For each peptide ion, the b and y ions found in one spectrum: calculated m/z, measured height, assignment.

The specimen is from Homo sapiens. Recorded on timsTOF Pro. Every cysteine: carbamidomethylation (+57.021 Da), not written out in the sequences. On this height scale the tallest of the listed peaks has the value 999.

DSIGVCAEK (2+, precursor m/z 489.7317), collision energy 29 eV
(347.193,867) "y3"
(507.223,999) "y4"
(606.292,933) "y5"
(663.313,768) "y6"
(776.397,494) "y7"

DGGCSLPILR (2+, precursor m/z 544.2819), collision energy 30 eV
(498.340,684) "y4"
(590.224,954) "b6"
(611.424,999) "y5"
(698.456,333) "y6"
(858.487,720) "y7"

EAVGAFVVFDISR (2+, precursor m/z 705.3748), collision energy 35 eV
(300.155,513) "b3"
(357.177,999) "b4"
(575.282,506) "b6"
(637.330,687) "y5"
(736.399,486) "y6"
(835.467,721) "y7"
(982.536,659) "y8"
(1053.573,402) "y9"
(1110.594,555) "y10"
(1209.663,236) "y11"

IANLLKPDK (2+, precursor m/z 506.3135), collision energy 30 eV
(262.140,563) "y2"
(299.171,563) "b3"
(359.193,502) "y3"
(412.255,436) "b4"
(487.287,591) "y4"
(525.340,657) "b5"
(600.372,502) "y5"
(713.456,453) "y6"
(827.499,999) "y7"
(865.514,348) "b8"
(898.536,414) "y8"

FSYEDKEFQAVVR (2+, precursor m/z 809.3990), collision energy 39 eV
(444.293,624) "y4"
(527.214,749) "b4"
(572.352,205) "y5"
(642.241,776) "b5"
(719.420,526) "y6"
(848.462,544) "y7"
(899.378,999) "b7"
(1046.447,178) "b8"
(1091.584,678) "y9"
(1220.627,633) "y10"
(1383.690,464) "y11"

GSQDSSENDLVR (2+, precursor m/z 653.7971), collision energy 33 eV
(387.271,497) "y3"
(388.146,999) "b4"
(475.178,335) "b5"
(502.298,393) "y4"
(562.210,519) "b6"
(616.341,421) "y5"
(745.384,364) "y6"
(832.416,352) "y7"
(919.448,791) "y8"
(920.323,399) "b9"
(1033.407,254) "b10"
(1034.475,930) "y9"

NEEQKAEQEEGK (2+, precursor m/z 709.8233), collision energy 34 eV
(244.093,999) "b2"
(373.135,336) "b3"
(462.219,760) "y4"
(700.326,790) "b6"
(918.453,283) "y8"
(957.427,186) "b8"
(1175.554,522) "y10"

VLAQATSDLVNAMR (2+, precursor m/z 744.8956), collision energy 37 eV
(284.197,266) "b3"
(483.293,204) "b5"
(491.239,276) "y4"
(590.308,357) "y5"
(703.392,423) "y6"
(786.399,219) "b8"
(818.419,301) "y7"
(905.451,999) "y8"
(1006.499,407) "y9"
(1077.536,489) "y10"
(1183.632,163) "b12"
(1205.594,191) "y11"
(1276.631,241) "y12"

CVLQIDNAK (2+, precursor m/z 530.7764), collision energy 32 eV
(260.106,234) "b2"
(332.193,326) "y3"
(373.190,545) "b3"
(447.220,519) "y4"
(501.249,203) "b4"
(560.304,573) "y5"
(614.333,191) "b5"
(688.362,455) "y6"
(729.360,91) "b6"
(801.446,999) "y7"
(900.515,129) "y8"

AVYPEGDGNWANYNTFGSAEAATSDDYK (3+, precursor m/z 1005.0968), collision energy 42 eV
(431.229,666) "b4"
(627.262,431) "y5"
(728.310,999) "y6"
(732.320,484) "b7"
(799.347,636) "y7"
(870.373,454) "y16++"
(870.384,371) "y8"
(903.384,893) "b9"
(999.427,545) "y9"
(1070.464,681) "y10"
(1089.464,515) "b10"
(1157.496,583) "y11"
(1160.501,386) "b11"
(1214.517,628) "y12"
(1340.557,447) "y25++"
(1361.586,371) "y13"
(1437.607,469) "b13"

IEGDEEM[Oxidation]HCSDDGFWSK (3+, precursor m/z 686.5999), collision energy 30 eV
(300.155,941) "b3"
(739.341,746) "y6"
(822.309,769) "y13++"
(879.822,850) "y14++"
(908.333,873) "y15++"
(941.400,999) "y8"
(972.854,792) "y16++"
(1101.431,448) "y9"
(1385.525,287) "y11"

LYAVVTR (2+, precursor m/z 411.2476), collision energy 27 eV
(276.167,81) "y2"
(348.192,306) "b3"
(375.235,854) "y3"
(474.303,148) "y4"
(545.341,999) "y5"
(546.329,363) "b5"
(708.404,390) "y6"